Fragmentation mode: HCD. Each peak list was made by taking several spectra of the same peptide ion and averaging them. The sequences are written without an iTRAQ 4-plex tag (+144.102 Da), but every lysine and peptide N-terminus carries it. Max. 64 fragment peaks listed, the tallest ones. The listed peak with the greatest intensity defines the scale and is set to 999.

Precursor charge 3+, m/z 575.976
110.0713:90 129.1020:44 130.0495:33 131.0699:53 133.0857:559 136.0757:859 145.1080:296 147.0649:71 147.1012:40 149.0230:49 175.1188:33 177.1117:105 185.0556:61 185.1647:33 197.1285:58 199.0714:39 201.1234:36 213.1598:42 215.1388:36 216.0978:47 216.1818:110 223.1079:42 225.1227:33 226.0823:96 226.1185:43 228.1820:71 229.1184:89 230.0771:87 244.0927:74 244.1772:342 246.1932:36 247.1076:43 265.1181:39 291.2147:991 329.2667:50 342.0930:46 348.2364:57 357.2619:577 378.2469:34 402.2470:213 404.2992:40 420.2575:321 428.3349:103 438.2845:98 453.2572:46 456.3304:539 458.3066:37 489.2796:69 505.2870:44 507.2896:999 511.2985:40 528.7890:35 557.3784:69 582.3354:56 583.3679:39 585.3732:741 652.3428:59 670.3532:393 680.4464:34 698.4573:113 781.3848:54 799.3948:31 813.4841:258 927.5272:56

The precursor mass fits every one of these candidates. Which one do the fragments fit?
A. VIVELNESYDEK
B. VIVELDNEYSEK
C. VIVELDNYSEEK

B
Matched b and y ions stand at 7 for A, 12 for B and 10 for C.

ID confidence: 99%
Marked peaks: {"imm(Y)": 136.08, "tag ion": 145.11, "IV-CO internal": 185.16, "VE-CO internal": 201.12, "IV internal": 213.16, "NE-CO internal": 216.10, "a1+": 216.18, "NE-H2O internal": 226.08, "VE internal": 229.12, "DN internal": 230.08, "NE internal": 244.09, "b1+": 244.18, "y1+": 291.21, "a2+": 329.27, "b2+": 357.26, "y2-H2O+": 402.25, "y2+": 420.26, "a3+": 428.33, "b3+": 456.33, "y3-H2O+": 489.28, "y3+": 507.29, "a4+": 557.38, "b4+": 585.37, "y4-H2O+": 652.34, "y4+": 670.35, "b5-H2O+": 680.45, "b5+": 698.46, "y5-H2O+": 781.38, "y5+": 799.39, "b6+": 813.48, "b7+": 927.53}